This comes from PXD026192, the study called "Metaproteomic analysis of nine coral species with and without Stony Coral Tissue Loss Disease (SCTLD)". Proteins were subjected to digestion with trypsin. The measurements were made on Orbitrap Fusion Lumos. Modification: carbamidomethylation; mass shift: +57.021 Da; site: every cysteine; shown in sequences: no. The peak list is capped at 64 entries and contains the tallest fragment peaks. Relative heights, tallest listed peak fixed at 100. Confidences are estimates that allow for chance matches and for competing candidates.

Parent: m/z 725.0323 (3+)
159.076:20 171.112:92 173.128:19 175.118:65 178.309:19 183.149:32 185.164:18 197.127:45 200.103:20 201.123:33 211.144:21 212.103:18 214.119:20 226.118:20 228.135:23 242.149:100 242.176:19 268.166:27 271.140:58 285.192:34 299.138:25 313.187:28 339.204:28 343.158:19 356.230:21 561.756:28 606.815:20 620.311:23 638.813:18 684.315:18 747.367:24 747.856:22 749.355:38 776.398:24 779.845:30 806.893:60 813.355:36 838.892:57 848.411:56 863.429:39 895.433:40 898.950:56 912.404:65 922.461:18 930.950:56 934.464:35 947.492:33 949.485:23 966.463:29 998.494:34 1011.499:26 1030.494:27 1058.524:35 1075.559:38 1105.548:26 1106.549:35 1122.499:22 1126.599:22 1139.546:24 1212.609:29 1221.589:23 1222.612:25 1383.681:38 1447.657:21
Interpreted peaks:
- 242.149: b3
- 171.112: b2
- 175.118: y1
- 806.893: y14-CH4SO++
- 271.140: int GAAA
- 838.892: y14++
- 898.950: y16-CH4SO++
- 930.950: y16++
- 895.433: y15++
- 863.429: y15-CH4SO++
- 749.355: y6-CH4SO
- 813.355: y6
- 998.494: y19-CH4SO++
- 285.192: a4
- 947.492: y8-CH4SO
- 779.845: y13-NH3++
- 966.463: y17++
- 1212.609: y10-CH4SO
- 313.187: b4
- 561.756: y9-NH3++
- 1030.494: y19++
- 1011.499: y8
- 1139.546: y9
- 620.311: y5-CH4SO
- 1447.657: y12
- 200.103: int GAA
- 214.119: int AAA
- 684.315: y5
- 638.813: y10++
Interpretation: LGAAALTQGNHQVVEM(ox)AYQR
Estimated confidence: 0.99
Alternatives: none in contention
Modifications: oxidation on M16
Monoisotopic mass: 2172.0746 Da
Mass error: +0.2 ppm
Share of listed intensity explained: 54%
Bonds covered: 13 of 19
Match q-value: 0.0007
Order not fixed by the main ion series: T7-Q8, G9-N10, M16-Q19